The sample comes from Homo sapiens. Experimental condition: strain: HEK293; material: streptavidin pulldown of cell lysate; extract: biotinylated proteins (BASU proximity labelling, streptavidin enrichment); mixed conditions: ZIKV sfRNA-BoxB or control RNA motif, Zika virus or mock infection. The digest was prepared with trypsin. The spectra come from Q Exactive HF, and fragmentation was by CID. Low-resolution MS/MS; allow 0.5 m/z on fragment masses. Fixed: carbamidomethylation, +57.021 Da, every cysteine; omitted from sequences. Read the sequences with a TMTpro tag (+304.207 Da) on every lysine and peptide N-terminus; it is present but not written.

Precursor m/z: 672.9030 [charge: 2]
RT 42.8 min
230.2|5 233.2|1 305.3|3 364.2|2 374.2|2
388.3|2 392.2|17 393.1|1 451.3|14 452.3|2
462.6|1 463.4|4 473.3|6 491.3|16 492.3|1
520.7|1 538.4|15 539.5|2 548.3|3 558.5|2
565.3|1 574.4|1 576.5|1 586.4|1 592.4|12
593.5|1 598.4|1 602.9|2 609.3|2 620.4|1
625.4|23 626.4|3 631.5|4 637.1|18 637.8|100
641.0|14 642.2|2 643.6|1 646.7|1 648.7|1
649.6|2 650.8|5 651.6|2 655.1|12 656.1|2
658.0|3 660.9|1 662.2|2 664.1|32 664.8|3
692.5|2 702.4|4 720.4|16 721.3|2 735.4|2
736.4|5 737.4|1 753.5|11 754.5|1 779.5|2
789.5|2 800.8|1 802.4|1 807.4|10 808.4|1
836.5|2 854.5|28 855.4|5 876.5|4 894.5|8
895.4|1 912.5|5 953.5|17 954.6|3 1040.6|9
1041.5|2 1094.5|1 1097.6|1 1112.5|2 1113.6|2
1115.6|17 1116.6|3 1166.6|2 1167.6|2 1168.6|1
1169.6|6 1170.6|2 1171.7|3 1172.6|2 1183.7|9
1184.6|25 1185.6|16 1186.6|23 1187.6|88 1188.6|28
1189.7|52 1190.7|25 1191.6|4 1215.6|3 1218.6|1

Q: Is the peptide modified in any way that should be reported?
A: The answer is no.

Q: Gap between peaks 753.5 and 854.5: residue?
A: The step is 101.0; threonine (T) has residue mass 101.0 and matches it.

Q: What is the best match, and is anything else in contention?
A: SVTQSSK (confident)

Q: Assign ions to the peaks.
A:
- 392.2: b1
- 393.1: b1 isotope
- 451.3: y1
- 452.3: y1 isotope
- 463.4: a2
- 473.3: b2-H2O
- 491.3: b2
- 492.3: b2 isotope
- 538.4: y2
- 539.5: y2 isotope
- 592.4: b3
- 593.5: b3 isotope
- 625.4: y3
- 626.4: y3 isotope
- 664.1: precursor-H2O 2+
- 702.4: b4-H2O
- 720.4: b4
- 721.3: b4 isotope
- 735.4: y4-H2O
- 736.4: y4-NH3
- 737.4: y4-NH3 isotope
- 753.5: y4
- 754.5: y4 isotope
- 789.5: b5-H2O
- 807.4: b5
- 808.4: b5 isotope
- 854.5: y5
- 855.4: y5 isotope
- 876.5: b6-H2O
- 894.5: b6
- 895.4: b6 isotope
- 953.5: y6
- 954.6: y6 isotope